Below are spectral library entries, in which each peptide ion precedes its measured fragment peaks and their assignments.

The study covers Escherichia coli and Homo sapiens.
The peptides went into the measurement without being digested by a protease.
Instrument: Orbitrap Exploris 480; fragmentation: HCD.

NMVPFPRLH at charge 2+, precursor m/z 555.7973
110.071;5 = immonium H
120.081;5 = immonium F
129.102;11
136.076;2
153.066;2
156.077;3 = y1
170.093;23
173.129;1
187.108;5
201.069;1
217.134;5 = internal PF-CO
218.096;36 = a2
229.064;3 = b2-NH3
230.114;1
240.114;1
245.129;2 = internal PF
246.091;36 = b2
286.122;5
310.122;2
327.149;2 = b3-H2O
328.132;5 = b3-NH3
345.159;20 = b3
383.722;7 = y6(2+)
433.257;1 = y7(2+)
498.283;3 = internal PFPR
505.289;3 = y4-NH3
522.315;13 = y4
583.374;1
611.368;2 = internal PFPRL
629.378;11
669.383;5 = y5
749.412;3 = y6-NH3
766.437;100 = y6
847.448;2
865.505;8 = y7
904.959;1
1005.022;1
How sure: 99%

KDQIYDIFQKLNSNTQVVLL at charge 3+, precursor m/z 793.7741
110.071;27
120.081;100 = immonium F
129.102;92
132.102;17 = y1
134.993;32
136.076;91 = immonium Y
143.118;13
159.092;21
169.134;12
171.113;12
173.129;13
183.149;18
185.165;26 = internal VL-CO
201.124;16
213.160;26 = internal VL
226.120;11 = b2-H2O
228.135;20 = internal LN
230.115;10 = internal TQ
240.135;11
245.186;72 = y2
371.154;10
485.274;16 = b4
597.641;17
603.318;11
603.647;27
610.297;17
640.327;11 = b10(2+)
648.337;18 = b5
763.360;34 = b6
786.415;11
806.415;19
846.437;10
854.445;22 = b14(2+)
876.448;59 = b7
878.467;10
895.954;13 = b15-H2O(2+)
896.460;26 = b15-NH3(2+)
904.973;14 = b15(2+)
905.464;22
913.480;19
913.969;13
942.497;10
951.480;16
959.995;13 = b16-H2O(2+)
960.489;36 = b16-NH3(2+)
968.997;49 = b16(2+)
988.508;11
995.516;12 = a8
996.506;17
1001.524;16
1004.526;20
1009.515;10 = b17-H2O(2+)
1010.026;22 = b17-NH3(2+)
1018.532;42 = b17(2+)
1020.017;12
1023.510;21 = b8
1044.519;10
1059.562;14 = b18-NH3(2+)
1061.538;15
1065.538;11
1068.058;23 = b18(2+)
1069.543;11
1151.575;23 = b9
1170.618;12
How sure: 90%

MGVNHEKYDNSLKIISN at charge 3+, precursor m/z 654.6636
110.071;12 = immonium H
129.102;77
133.061;88 = y1
136.076;20 = immonium Y
171.113;10
173.129;10 = internal SL-CO
189.069;38 = b2
197.165;8
199.180;11
201.123;11 = internal SL
202.082;15 = y2-H2O
203.066;56 = y2-NH3
220.093;100 = y2
242.186;10 = internal LK
252.109;9 = internal NH
288.138;14 = b3
333.177;8 = y3
442.301;11 = internal SLKI
511.244;9 = a5
537.242;9
537.737;16 = b9(2+)
539.236;15 = b5
558.277;8
574.356;15 = y5
610.984;11 = y16(3+)
615.303;12
620.771;8
623.357;13
629.276;10 = b11-H2O(2+)
629.764;10 = b11-NH3(2+)
638.274;10 = b11(2+)
648.987;12 = precursor-NH3(3+)
665.334;9
668.281;21 = b6
671.365;10
671.840;11
672.324;13
680.820;14
686.305;18 = b12-NH3(2+)
687.443;9 = y6
694.820;17 = b12(2+)
703.337;8
728.372;8
741.369;9
749.881;18
750.373;20
758.864;28 = b13(2+)
774.471;10 = y7
796.376;13 = b7
798.394;8
801.407;9
802.386;12
806.408;25 = b14-H2O(2+)
806.905;32 = b14-H2O(2+) isotope
815.407;41 = b14(2+)
871.951;14 = b15(2+)
872.451;19 = b15(2+) isotope
888.513;9 = y8
907.455;10 = y16-NH3(2+)
915.965;13 = y16(2+)
943.428;8
1074.470;12 = b9
1371.616;11
1388.630;18 = b12
How sure: 99%

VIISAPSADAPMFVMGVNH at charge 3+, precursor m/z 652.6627
110.072;43 = immonium H
120.081;90 = immonium F
129.103;95
132.102;16
134.994;13
136.076;46
156.077;18 = y1
157.097;8
159.091;18
169.098;9
173.129;16
177.102;11
183.149;10
185.093;8
185.165;43 = a2
186.124;8
197.129;14
199.109;9
199.181;15
201.123;15
213.160;31 = b2
217.135;30
227.102;10
227.176;17
228.134;10
233.128;8
240.133;12
243.107;8
243.134;22
245.129;80
258.107;8 = internal ADA
270.119;14 = y2
316.151;10
353.220;9
358.213;100
371.144;10
393.175;12
426.209;15 = y4
442.192;9 = internal PSADA
443.304;14
471.300;22
532.324;10
557.247;20 = y5
637.371;12
656.317;12 = y6
749.400;11
783.417;8
798.456;10
803.393;18 = y7
816.463;12
862.478;7
879.483;8
892.482;7
897.505;10 = a10
915.532;12
925.501;8 = b10
934.438;8 = y8
949.503;9
977.516;13
978.532;12
1031.482;17 = y9
1043.583;10
1076.572;8
1091.635;9
How sure: 99%

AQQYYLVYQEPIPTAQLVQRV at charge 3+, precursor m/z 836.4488
110.071;3
112.401;4
120.081;6
129.102;8
134.993;3
136.076;22 = immonium Y
171.113;6 = internal PT-CO
181.097;7 = internal PT-H2O
183.077;4 = b2-NH3
183.149;19 = internal PI-CO
199.108;6 = internal PT
200.103;10 = b2
211.144;5 = internal PI
252.136;2
258.108;7 = internal QE
264.135;2 = internal QY-CO
274.188;4 = y2
292.129;18 = internal QY
327.132;3 = internal YY
328.162;8 = b3
355.160;2 = internal QEP
391.197;2 = internal VYQ
398.204;4 = internal PTAQ
402.246;8 = y3
421.172;10 = internal YQE
438.166;3
440.216;3 = internal YYL
455.190;3 = internal QYY
491.225;7 = b4
501.316;9 = y4
506.301;31 = y9(2+)
511.288;3 = internal PTAQL
518.225;2 = internal YQEP
520.238;3 = internal VYQE
551.252;4
566.224;3
568.278;2 = internal QYYL
614.400;8 = y5
631.306;3
633.325;3
650.316;3
654.286;6 = b5
667.344;4
679.305;2
703.382;2
722.348;2
738.401;3
739.387;3
742.460;9 = y6
750.354;3
767.374;12 = b6
813.497;14 = y7
849.420;4 = b7-NH3
866.442;15 = b7
912.530;3
914.545;10 = y8
993.602;3
994.578;4 = y9-NH3
1011.595;100 = y9
1029.507;5 = b8
1124.677;3 = y10
1221.733;41 = y11
1286.611;5 = b10
1350.779;7 = y12
How sure: 99%